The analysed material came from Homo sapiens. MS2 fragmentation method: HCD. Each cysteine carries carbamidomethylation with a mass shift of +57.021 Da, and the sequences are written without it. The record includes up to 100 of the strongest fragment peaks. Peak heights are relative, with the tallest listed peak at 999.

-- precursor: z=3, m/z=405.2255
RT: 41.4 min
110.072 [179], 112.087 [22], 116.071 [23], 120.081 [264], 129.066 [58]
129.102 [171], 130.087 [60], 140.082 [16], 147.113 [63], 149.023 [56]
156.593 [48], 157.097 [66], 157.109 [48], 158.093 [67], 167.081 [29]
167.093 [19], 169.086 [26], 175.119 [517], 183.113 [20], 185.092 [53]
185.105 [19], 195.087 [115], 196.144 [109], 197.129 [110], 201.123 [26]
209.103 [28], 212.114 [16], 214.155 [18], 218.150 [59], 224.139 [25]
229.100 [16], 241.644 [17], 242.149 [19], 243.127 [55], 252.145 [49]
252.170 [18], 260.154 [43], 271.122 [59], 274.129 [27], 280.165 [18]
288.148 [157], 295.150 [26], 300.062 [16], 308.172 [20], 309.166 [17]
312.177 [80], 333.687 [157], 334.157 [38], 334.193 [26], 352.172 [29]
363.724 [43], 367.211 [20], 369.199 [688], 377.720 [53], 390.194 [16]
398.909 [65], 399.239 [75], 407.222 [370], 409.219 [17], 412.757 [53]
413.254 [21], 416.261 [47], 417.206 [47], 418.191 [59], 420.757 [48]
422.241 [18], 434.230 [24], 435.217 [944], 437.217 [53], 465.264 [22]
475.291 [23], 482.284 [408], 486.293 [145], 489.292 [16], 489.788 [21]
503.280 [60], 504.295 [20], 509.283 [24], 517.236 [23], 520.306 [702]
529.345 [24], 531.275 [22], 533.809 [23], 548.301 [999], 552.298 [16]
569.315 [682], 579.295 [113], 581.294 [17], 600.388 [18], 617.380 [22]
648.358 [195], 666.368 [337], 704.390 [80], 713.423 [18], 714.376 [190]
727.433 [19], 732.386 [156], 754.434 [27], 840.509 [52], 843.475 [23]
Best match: RMFLPSLGHR
How sure: 99%
Runners-up: none close
Mods: none
Monoisotopic mass: 1212.6550 Da
Precursor mass error: -0.3 ppm
Cleavages seen: 8 of 9
Protein match: Exosome complex component 10 (EXOSC10, Q01780)
Organism: Homo sapiens
Precursor neutral mass: 1212.655 Da
Peak annotations: 175.119 -> y1, 312.177 -> y2, 156.593 -> y2++, 369.199 -> y3, 185.105 -> y3++, 482.284 -> y4, 241.644 -> y4++, 569.315 -> y5, 666.368 -> y6, 333.687 -> y6++, 288.148 -> b2, 435.217 -> b3, 548.301 -> b4, 732.386 -> b6, 157.109 -> y1-H2O, 158.093 -> y1-NH3, 295.150 -> y2-NH3, 352.172 -> y3-NH3, 648.358 -> y6-H2O, 271.122 -> b2-NH3, 417.206 -> b3-H2O, 418.191 -> b3-NH3, 531.275 -> b4-NH3, 714.376 -> b6-H2O, 260.154 -> a2, 407.222 -> a3, 520.306 -> a4, 704.390 -> a6, 157.097 -> internal PS-CO, 167.081 -> internal PS-H2O, 167.093 -> internal GH-CO, 183.113 -> internal SL-H2O, 185.092 -> internal PS, 195.087 -> internal GH, 201.123 -> internal SL, 308.172 -> internal LGH, 110.072 -> imm. H, 112.087 -> imm. R-NH3, 120.081 -> imm. F